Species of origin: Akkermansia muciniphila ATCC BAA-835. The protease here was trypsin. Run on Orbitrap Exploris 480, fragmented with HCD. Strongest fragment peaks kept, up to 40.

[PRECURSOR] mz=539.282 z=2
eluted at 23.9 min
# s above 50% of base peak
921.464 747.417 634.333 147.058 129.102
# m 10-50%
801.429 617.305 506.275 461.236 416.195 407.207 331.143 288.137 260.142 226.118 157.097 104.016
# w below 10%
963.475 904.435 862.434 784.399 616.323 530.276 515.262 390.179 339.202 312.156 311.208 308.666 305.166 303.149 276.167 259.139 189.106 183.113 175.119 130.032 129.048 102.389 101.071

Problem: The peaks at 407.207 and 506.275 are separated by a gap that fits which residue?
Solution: The spacing comes out at 99.068. That corresponds to valine (V), residue mass 99.068.

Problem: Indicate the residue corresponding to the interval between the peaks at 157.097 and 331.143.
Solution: The interval measures 174.046 and matches cysteine (C) with propionamide, residue mass 174.046.

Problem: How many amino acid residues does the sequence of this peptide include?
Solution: The peptide has 9 residues.

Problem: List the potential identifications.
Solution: GVC[+71.0371]LQVMTR - 90%

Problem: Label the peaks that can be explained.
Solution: imm. Q at 101.07, a2 at 129.10, b2 at 157.10, y1 at 175.12, y2-NH3 at 259.14, int(C[+71.0371]L-CO) at 260.14, y2 at 276.17, int(C[+71.0371]L) at 288.14, a3 at 303.15, y5-H2O^2+ at 308.67, b3 at 331.14, y3-NH3 at 390.18, y3 at 407.21, int(C[+71.0371]LQ) at 416.20, y7^2+ at 461.24, y4 at 506.28, int(VC[+71.0371]LQ) at 515.26, precursor-H2O^2+ at 530.28, y5-H2O at 616.32, y5-NH3 at 617.31, y5 at 634.33, y6 at 747.42, y7-NH3 at 904.44, y7 at 921.46

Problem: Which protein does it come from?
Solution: Small ribosomal subunit protein uS12 (rpsL, B2UMU4), residues 32 to 40.